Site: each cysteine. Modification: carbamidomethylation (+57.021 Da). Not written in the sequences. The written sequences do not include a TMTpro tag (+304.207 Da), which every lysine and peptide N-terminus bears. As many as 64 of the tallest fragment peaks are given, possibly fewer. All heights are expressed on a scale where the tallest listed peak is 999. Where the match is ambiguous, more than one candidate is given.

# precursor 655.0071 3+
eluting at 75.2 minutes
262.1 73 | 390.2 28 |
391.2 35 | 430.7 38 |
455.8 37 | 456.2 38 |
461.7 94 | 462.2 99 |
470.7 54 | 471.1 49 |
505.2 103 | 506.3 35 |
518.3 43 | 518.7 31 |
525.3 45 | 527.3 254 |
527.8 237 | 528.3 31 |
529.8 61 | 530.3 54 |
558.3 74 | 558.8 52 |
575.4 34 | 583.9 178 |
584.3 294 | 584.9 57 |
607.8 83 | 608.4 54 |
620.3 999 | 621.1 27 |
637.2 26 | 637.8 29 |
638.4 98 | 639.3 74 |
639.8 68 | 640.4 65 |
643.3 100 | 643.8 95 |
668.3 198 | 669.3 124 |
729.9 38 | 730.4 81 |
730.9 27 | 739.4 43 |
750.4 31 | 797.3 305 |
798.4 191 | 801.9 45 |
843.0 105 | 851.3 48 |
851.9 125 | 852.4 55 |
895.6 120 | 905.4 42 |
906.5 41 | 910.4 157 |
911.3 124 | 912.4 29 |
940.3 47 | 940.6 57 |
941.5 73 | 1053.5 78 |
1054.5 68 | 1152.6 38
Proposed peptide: GYLTGSGLLEYNESR
How sure: 99%
Competing matches: none
Chemical formula: C80[13C]7H136N20[15N]2O29 | Calculated mass: 1962.0019 Da | Intensity explained: 52% | Backbone bonds with an ion: 10 of 14 | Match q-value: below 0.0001 | Organism: Streptomyces formicae | Precursor neutral mass: 1961.999 Da
Fragment ions:
620.3 b3-H2O
797.3 y6
527.3 b8++
668.3 y5
798.4 y6 M+1
583.9 b9++
910.4 y7
851.9 b13++
505.2 y4
638.4 b3
461.7 b7-H2O++
1053.5 b8
262.1 y2
940.6 b7
525.3 b2
518.3 b8-H2O++
739.4 b4
729.9 b11++
455.8 y7++
391.2 y3
506.3 y4 M+1
621.1 b3-H2O M+1

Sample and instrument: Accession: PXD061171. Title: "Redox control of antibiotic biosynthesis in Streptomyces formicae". The biological material was derived from Streptomyces formicae. Experimental condition: material: whole-cell biomass; medium: SFM agar; time: 5 days growth. The peptides result from digestion with trypsin. Acquisition details: instrument Orbitrap Eclipse, fragmentation CID. Expect fragment mass errors of up to 0.5 m/z.